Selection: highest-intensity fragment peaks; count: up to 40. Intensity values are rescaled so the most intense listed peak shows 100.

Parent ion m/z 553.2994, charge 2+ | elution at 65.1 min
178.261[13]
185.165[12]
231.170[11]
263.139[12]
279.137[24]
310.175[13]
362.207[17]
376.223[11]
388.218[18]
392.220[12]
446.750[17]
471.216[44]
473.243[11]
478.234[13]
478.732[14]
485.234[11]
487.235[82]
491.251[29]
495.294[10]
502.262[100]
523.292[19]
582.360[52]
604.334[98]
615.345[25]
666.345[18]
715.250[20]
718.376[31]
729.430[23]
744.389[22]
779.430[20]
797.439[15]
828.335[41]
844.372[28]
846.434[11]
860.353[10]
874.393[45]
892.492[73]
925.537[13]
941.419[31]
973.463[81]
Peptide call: VYVELNQQI
ID confidence: almost certain
Modifications: none
Formula: C50H80N12O16
Calculated monoisotopic mass: 1104.5815 Da
Precursor error: +2.5 ppm
Matched intensity: 33%
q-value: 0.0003
Protein's organism: Homo sapiens
Annotated peaks:
502.262  y4
604.334  b5
718.376  b6
491.251  b4
615.345  y5
744.389  y6
388.218  y3
362.207  b3
263.139  b2
485.234  y4-NH3
846.434  b7
473.243  b4-H2O
Probable co-eluting peptide: VIYFPPLQK (2+), giving b3 376.223, b4 523.292, y5 582.360, y6 729.430, y7 892.492

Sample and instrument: Organism: Homo sapiens. Conditions of this sample: material: brain tumor tissue; clinical group: medulloblastoma; extract: HLA class I immunoprecipitation (W6/32). Protease digestion: not performed. Measured on Orbitrap Fusion Lumos (CID).